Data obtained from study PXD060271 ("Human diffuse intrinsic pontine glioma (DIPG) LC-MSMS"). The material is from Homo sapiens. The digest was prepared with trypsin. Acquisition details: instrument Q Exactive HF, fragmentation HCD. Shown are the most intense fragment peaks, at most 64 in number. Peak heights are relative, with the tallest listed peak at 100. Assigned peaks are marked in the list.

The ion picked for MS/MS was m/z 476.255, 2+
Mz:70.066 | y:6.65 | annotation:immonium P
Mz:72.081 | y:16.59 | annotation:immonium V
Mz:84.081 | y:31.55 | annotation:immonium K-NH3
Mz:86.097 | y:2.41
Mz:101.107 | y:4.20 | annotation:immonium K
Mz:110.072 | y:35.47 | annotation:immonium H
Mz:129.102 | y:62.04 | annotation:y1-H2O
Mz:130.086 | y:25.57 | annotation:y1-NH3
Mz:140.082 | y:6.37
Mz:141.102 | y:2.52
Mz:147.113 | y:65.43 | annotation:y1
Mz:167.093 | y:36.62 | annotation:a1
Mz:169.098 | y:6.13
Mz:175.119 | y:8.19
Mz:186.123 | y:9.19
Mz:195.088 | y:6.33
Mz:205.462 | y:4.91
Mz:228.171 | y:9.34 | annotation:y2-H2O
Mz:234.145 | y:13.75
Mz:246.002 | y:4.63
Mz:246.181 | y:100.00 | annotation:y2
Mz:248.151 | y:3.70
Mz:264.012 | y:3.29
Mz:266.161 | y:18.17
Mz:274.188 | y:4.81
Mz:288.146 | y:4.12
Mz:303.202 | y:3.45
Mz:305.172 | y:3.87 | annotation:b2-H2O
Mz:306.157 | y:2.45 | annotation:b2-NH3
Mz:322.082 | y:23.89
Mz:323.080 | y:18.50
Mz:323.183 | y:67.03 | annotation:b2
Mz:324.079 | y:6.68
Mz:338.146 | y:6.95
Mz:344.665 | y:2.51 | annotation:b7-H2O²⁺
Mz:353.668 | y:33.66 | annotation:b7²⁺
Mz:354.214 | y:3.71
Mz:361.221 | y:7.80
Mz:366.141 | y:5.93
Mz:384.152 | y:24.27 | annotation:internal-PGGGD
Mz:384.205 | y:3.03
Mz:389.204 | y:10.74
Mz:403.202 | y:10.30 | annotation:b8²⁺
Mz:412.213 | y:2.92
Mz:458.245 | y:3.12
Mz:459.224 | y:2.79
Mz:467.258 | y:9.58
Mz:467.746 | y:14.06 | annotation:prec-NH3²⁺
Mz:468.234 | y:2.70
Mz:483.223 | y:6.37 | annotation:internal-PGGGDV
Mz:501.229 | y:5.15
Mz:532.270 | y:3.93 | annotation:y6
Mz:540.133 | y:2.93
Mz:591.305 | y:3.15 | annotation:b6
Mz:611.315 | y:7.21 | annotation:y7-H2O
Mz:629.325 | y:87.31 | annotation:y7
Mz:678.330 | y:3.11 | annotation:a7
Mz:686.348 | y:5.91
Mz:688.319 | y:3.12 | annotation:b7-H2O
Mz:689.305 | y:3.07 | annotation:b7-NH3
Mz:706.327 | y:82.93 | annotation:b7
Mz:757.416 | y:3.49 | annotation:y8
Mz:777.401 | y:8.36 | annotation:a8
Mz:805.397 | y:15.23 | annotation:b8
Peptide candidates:
1) H[Carbamidomethyl]KPGGGDVK (0.55)
2) [Carbamidomethyl]-HKPGGGDVK (0.35)
From protein: Microtubule-associated protein 4 (MAP4, P27816)
Residues: 1047-1055
Observed mass: 950.495 Da